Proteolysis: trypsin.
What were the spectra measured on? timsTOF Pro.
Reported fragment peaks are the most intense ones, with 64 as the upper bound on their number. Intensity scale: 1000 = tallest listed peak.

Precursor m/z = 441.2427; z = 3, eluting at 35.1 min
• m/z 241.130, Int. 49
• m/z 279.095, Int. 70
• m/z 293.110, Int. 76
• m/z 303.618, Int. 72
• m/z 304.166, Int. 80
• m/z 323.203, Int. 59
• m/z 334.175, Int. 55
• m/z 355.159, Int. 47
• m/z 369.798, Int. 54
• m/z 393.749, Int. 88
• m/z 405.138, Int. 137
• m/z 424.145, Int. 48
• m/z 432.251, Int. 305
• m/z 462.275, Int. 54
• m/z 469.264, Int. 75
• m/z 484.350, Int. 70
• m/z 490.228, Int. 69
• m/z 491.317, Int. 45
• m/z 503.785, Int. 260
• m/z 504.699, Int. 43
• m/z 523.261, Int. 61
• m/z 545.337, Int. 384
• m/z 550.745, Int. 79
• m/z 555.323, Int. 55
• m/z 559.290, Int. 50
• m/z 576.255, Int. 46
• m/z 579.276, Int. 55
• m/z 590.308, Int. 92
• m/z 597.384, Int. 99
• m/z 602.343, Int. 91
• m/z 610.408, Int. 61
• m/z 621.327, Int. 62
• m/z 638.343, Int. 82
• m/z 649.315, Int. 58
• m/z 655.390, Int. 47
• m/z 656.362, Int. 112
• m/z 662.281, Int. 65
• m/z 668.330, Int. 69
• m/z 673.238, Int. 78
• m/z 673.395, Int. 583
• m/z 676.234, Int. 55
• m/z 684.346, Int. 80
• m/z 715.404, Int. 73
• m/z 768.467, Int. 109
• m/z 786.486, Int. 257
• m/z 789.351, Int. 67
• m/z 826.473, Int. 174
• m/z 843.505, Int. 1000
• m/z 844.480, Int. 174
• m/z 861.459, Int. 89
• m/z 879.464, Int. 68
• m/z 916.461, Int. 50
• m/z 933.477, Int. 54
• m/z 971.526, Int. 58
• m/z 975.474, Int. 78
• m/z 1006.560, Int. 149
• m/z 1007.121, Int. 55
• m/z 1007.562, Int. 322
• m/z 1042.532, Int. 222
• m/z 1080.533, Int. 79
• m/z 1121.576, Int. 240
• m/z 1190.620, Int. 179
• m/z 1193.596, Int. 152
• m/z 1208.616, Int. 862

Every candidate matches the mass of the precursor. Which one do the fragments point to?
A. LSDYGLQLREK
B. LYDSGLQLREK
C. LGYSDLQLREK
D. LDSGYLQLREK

Answer: A (LSDYGLQLREK). How many b and y ions does each candidate match? 11 for A, 8 for B, 8 for C and 9 for D.

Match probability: 99%
Labelled peaks:
y3 432.251
y4 545.337
y5 673.395
y6 786.486
y6^2 393.749
y7 843.505
y8 1006.560
y8^2 503.785
y9 1121.576
y10 1208.616
b6 649.315
y5-18 655.390
y5-17 656.362
y6-18 768.467
y7-17 826.473
y10-18 1190.620
internal DY 279.095
internal YGL 334.175